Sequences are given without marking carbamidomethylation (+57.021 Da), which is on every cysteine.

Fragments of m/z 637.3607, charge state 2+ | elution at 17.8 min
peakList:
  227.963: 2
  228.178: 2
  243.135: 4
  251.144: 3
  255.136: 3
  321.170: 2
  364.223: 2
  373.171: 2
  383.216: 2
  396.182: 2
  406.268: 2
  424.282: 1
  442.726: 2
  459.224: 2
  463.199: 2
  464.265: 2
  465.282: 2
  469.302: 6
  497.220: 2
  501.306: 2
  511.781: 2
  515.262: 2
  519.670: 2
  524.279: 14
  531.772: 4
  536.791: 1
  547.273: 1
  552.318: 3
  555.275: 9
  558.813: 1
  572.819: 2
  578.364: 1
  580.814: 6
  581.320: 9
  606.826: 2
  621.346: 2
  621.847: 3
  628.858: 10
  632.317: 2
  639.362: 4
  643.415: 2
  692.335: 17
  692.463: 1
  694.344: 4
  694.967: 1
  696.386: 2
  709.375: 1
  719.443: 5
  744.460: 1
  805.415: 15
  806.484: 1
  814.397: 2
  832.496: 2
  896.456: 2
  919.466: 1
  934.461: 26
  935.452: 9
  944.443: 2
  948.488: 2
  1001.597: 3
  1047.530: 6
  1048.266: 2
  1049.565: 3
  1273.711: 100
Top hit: LLIELHSFSSK (secure)
Mods: none
Molecular formula: C59H96N14O17
Precursor error: -0.7 ppm
Share of listed intensity explained: 66%
Bond coverage: 7 of 10
From protein: Killer toxin-resistance protein 5 (KRE5, P22023)
Residues: 974-984
Order taken from the database: F8-K11
Fragment ions: y5 = 555.275, y6 = 692.335, y7 = 805.415, y8 = 934.461, y9 = 1047.530, y9++ = 524.279, y10++ = 580.814, b4 = 469.302, b6 = 719.443, b7 = 806.484, y8-NH3++ = 459.224, y9-H2O++ = 515.262, b9-H2O++ = 511.781, p-NH3++ = 628.858, p = 1273.711

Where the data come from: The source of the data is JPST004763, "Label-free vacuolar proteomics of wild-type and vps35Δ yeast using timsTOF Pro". The sample under study is from Saccharomyces cerevisiae. The sample: strain: BY4741; material: isolated vacuoles; genotype: vps35 deletion; time: stationary phase. The digesting enzyme was trypsin. Instrument for these spectra: timsTOF Pro.